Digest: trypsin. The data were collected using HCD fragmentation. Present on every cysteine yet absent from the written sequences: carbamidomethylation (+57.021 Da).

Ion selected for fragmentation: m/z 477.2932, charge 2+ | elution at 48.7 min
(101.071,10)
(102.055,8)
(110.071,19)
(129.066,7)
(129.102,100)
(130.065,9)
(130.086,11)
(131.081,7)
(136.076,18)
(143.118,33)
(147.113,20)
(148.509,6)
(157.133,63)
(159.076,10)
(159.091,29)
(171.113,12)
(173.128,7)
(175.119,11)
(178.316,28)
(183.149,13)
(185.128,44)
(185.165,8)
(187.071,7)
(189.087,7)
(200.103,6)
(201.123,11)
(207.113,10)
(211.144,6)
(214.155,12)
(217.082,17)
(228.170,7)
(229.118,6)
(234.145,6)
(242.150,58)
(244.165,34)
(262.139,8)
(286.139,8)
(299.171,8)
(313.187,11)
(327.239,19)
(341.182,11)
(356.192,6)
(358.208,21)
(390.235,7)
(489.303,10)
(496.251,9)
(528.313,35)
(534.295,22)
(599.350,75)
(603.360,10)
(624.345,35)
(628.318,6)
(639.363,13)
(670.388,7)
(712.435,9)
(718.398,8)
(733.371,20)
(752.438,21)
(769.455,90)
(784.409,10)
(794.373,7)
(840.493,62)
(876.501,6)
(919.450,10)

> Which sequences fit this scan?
{"IAGIAGINPK": 0.99}

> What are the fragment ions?
129.102,y1-H2O
769.455,y8
599.350,y6
157.133,a2
840.493,y9
242.150,b3
185.128,b2
528.313,y5
244.165,y2
143.118,internal GI-CO
358.208,y3
147.113,y1
171.113,internal GI
214.155,a3
341.182,y3-NH3
313.187,internal AGIA
130.086,y1-NH3
101.071,internal AG-CO
712.435,y7
299.171,internal GIAG
129.066,internal AG
356.192,internal AGIN

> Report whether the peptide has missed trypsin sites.
No missed cleavages.